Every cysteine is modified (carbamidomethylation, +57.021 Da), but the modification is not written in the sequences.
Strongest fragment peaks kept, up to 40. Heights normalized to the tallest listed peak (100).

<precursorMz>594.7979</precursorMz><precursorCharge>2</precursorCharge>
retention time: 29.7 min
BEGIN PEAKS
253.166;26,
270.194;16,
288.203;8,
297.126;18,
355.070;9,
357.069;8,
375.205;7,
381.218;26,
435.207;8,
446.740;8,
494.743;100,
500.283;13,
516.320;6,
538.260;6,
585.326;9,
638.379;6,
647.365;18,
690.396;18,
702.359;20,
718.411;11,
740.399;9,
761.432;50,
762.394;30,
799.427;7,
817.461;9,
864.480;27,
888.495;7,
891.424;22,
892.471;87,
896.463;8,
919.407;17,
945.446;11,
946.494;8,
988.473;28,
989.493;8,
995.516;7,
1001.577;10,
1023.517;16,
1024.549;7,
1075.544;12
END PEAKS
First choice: IRPPPEAMMF
Confidence: 99%
Modified residues: none | Calculated mass: 1187.5831 Da | Precursor mass error: -1.6 ppm | Bond coverage: 6 of 9 | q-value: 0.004 | Source protein: ABC1 domain protein (MXAN_0725, Q1DED0) | Position in protein: 393-402 | Protein's organism: Myxococcus xanthus | Residues whose order the peaks leave open: P3-E6
Identified fragments: 297.126 [y2], 919.407 [y8], 538.260 [y9²⁺], 270.194 [b2], 690.396 [b6], 761.432 [b7], 381.218 [b7²⁺], 892.471 [b8], 446.740 [b8²⁺], 1023.517 [b9], 253.166 [b2-NH3], 864.480 [a8], 995.516 [a9]

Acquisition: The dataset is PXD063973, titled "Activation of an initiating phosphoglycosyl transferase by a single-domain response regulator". Origin (species): Myxococcus xanthus DK 1622. Conditions of this sample: strain: DK1622 background; material: cells. Digest: trypsin. Acquisition: HCD on Orbitrap Exploris 480.